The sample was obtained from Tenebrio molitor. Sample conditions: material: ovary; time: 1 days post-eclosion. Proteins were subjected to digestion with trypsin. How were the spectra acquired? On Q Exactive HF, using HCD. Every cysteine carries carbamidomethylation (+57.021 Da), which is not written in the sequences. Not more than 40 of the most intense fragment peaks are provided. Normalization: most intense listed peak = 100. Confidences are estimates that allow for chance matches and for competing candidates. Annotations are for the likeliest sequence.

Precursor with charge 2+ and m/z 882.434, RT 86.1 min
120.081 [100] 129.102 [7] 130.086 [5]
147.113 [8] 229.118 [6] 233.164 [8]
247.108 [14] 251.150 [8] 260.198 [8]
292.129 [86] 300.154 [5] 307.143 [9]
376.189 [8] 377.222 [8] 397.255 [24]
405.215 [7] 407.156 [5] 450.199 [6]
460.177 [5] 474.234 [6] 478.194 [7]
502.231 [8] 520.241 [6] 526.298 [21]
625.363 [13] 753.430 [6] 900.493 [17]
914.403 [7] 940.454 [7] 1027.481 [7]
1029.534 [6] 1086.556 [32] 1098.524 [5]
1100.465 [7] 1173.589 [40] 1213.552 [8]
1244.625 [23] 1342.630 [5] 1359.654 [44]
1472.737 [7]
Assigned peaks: 147.113 -> y1 +K, 260.198 -> y2 +I, 397.255 -> y3 +H, 526.298 -> y4 +E, 625.363 -> y5 +V, 753.430 -> y6 +Q, 900.493 -> y7 +F, 1029.534 -> y8 +E, 1086.556 -> y9 +G, 1173.589 -> y10 +S, 1244.625 -> y11 +A, 1359.654 -> y12 +D, 1472.737 -> y13 +I, 292.129 -> b3 +SGF, 405.215 -> b4 +I, 520.241 -> b5 +D, 129.102 -> y1-H2O, 130.086 -> y1-NH3, 1342.630 -> y12-NH3, 502.231 -> b5-H2O, 229.118 -> int. ID, 251.150 -> int. HI, 300.154 -> int. IDA, 376.189 -> int. FID, 120.081 -> F immonium
Candidate peptides:
1) SGFIDASGEFQVEHIK, probability 0.99
PTMs: none; Formula: C79H118N20O26; Calculated mass: 1762.8526 Da; Intensity explained: 82%; Backbone bonds with an ion: 13 of 15; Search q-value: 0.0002; Order not shown by the fragments: S1-F3